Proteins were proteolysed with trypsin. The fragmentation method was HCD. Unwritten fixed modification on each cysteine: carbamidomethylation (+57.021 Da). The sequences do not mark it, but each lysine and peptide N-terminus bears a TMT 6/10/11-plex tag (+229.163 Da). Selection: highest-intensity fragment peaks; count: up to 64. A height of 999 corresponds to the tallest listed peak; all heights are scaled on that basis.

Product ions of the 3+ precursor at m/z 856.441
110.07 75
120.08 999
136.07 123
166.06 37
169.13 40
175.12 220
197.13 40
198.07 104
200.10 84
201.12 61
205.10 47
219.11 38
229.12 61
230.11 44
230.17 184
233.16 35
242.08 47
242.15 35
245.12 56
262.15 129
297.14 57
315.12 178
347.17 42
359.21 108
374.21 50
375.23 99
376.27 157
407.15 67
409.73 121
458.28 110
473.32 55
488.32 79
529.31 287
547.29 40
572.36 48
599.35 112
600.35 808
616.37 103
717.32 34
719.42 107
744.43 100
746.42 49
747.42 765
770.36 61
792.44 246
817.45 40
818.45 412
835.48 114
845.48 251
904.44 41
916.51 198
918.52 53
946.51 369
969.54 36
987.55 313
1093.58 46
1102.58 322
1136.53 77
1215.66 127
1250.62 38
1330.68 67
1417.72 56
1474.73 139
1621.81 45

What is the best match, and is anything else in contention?
EVAAFAQFGSDLDAATQQLLSR
Certainty: very strong

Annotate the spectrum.
120.08 (imm(F)) | 175.12 (y1+) | 200.10 (internal-AQ) | 201.12 (internal-LS) | 205.10 (internal-FG) | 219.11 (internal-AF) | 229.12 (internal-DL) | 230.11 (internal-TQ) | 230.17 (whole tag) | 242.15 (internal-QL) | 245.12 (y2-NH3+) | 262.15 (y2+) | 347.17 (internal-FAQ) | 359.21 (b1+) | 375.23 (y3+) | 407.15 (internal-FGSD) | 458.28 (b2+) | 488.32 (y4+) | 529.31 (b3+) | 572.36 (a4+) | 599.35 (y5-NH3+) | 600.35 (b4+) | 616.37 (y5+) | 719.42 (a5+) | 744.43 (y6+) | 747.42 (b5+) | 818.45 (b6+) | 845.48 (y7+) | 916.51 (y8+) | 918.52 (a7+) | 946.51 (b7+) | 969.54 (y9-H2O+) | 987.55 (y9+) | 1093.58 (b8+) | 1102.58 (y10+) | 1215.66 (y11+) | 1330.68 (y12+) | 1417.72 (y13+) | 1474.73 (y14+) | 1621.81 (y15+)

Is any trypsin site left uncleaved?
Zero.